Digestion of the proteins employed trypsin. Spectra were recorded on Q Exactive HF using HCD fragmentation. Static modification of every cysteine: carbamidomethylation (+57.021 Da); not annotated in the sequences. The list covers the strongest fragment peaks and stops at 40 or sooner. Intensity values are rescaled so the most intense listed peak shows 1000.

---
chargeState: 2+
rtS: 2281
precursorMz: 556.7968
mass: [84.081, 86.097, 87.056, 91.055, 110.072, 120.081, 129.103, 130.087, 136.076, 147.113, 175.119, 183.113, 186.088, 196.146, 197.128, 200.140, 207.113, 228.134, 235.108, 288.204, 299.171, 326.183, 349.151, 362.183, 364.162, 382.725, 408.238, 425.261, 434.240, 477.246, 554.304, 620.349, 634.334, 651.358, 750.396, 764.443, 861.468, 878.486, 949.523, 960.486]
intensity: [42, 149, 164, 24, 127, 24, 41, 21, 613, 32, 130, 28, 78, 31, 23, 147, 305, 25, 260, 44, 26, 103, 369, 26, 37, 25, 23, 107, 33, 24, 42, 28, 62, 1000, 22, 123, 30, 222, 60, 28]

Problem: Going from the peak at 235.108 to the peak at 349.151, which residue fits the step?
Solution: The match is asparagine (N): gap 114.043, residue mass 114.043.

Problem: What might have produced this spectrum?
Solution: YANLPEHIR
Confidence: high
Other candidates: n/a

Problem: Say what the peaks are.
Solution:
86.097: L/I immonium
87.056: N immonium
110.072: H immonium
136.076: Y immonium
175.119: y1
186.088: AN internal
200.140: NL-CO internal
207.113: a2
228.134: NL internal
235.108: b2
288.204: y2
299.171: ANL internal
326.183: y5^2+
349.151: b3
364.162: PEH internal
382.725: y6^2+
408.238: y3-NH3
425.261: y3
477.246: LPEH internal
554.304: y4
634.334: y5-NH3
651.358: y5
764.443: y6
878.486: y7
949.523: y8

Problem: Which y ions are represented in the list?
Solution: y1, y2, y3, y4, y5, y6, y7 and y8.